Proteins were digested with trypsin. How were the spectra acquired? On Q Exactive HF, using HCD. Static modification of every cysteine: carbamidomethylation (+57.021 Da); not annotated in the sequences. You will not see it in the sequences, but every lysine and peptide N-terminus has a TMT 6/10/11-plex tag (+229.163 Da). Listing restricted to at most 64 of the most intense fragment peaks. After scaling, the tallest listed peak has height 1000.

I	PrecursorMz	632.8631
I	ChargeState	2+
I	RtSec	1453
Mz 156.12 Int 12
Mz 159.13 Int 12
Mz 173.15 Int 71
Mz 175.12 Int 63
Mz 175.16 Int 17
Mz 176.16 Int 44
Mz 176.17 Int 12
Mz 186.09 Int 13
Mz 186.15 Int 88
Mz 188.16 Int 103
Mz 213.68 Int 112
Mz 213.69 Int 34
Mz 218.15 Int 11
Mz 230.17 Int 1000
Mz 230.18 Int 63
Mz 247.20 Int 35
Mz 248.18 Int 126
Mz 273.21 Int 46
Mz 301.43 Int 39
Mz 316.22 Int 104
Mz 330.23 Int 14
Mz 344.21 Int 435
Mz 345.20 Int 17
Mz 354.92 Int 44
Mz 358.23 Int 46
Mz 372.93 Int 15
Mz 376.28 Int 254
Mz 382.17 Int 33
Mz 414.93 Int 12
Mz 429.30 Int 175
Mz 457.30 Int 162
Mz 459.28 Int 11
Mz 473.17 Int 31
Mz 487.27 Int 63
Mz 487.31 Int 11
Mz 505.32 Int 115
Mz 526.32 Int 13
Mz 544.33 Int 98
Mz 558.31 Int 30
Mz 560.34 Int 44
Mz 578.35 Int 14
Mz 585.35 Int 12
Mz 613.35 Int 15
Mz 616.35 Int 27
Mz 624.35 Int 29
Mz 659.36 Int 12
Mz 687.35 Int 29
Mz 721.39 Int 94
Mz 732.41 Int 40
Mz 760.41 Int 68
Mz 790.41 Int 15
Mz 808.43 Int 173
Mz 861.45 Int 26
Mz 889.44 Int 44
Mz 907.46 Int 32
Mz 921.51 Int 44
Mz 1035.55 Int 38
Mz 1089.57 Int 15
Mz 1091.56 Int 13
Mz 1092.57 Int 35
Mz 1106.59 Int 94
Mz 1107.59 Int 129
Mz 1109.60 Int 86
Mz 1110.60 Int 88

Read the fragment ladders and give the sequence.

The neutral mass of the precursor (m/z 632.8631, 2+) is 1263.712 Da.

The y ladder begins at 19.018 (water plus a proton) and is read from the C-terminus:
y1 376.28: +357.26 = K(+229.16)
y2 505.32: +129.04 = E
y4 721.39: +216.07 = a gap consistent with D + T, or E + S
y5 808.43: +87.04 = S
y6 921.51: +113.08 = L/I
The gap from the last y ion to the whole peptide (MH+) is 343.21, which corresponds to N with the terminal +229.16

Starting from a proton (1.007), the b series reads from the N-terminus:
b1 344.21: +343.20 = N with the terminal +229.16
b2 457.30: +113.09 = L/I
b3 544.33: +87.03 = S
b5 760.41: +216.08 = a gap consistent with D + T, or E + S
b6 889.44: +129.03 = E
Last b -> MH+ - H2O (whole peptide): 357.27 = K(+229.16)

Sequence with mass gaps: NLS{216.08}EK. Mass does not tell L from I, so L stands for either.

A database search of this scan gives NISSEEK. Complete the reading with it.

216.08 Da is SE, whose residues add up to 216.075.
Its calculated mass is 1263.708 Da, and the precursor gives 1263.712.

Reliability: 0.99
Identified fragments: intact tag at 230.17, b1 at 344.21, y1 at 376.28, a2 at 429.30, y5 at 808.43, b2 at 457.30, y2 at 505.32, a1 at 316.22, b3 at 544.33, y4 at 721.39, b5 at 760.41, y6 at 921.51, b6 at 889.44, a5 at 732.41, precursor-NH3^2+ at 624.35, y3-H2O at 616.35, a6 at 861.45, b4-H2O at 613.35, y5-H2O at 790.41, b3-H2O at 526.32, y2-H2O at 487.31